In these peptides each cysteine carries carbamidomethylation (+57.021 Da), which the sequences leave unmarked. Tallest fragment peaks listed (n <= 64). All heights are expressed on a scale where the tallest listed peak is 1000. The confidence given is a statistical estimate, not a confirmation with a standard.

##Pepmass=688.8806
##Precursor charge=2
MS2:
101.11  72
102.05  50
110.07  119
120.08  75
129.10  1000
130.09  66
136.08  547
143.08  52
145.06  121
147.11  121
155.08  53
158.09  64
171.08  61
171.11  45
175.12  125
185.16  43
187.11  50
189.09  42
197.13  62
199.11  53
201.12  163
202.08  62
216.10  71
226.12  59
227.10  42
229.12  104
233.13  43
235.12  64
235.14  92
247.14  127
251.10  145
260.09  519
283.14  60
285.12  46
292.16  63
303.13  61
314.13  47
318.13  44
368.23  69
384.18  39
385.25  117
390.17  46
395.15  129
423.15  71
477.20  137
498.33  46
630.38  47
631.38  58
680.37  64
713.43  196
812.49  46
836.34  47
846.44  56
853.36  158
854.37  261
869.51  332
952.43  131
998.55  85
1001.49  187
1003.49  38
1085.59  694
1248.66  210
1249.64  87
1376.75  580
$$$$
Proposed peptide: KYSEGVSQLPLR
Certainty: 99%
Mods: none; Mass error: +0.5 ppm; Share of listed intensity explained: 39%; Bond coverage: 9 of 11; Protein match: Bifunctional phosphoribosylaminoimidazolecarboxamide formyltransferase/IMP cyclohydrolase (DASC09_018750, A0AAV5QJJ6); Residues: 193-204; Precursor neutral mass: 1375.747 Da; Order taken from the database: S7-Q8, P10-L11
Interpreted peaks: a1 at 101.11, immonium E at 102.05, immonium Y at 136.08, y1-NH3 at 158.09, y1 at 175.12, b2 at 292.16, y3-NH3 at 368.23, y3 at 385.25, y4 at 498.33, prec-NH3 2+ at 680.37, y6 at 713.43, y7 at 812.49, y8 at 869.51, y9 at 998.55, y10 at 1085.59, y11 at 1248.66, prec at 1376.75

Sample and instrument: organism=Saccharomycopsis capsularis. Conditions of this sample: strain: Y-17639; genotype: wild type; material: cells; medium: YM agar; time: 24 days; condition: sporulation. For digestion, trypsin was used. Spectrometer: Q Exactive. Where isotope peaks gave a fragment's charge, it was converted to its singly charged m/z.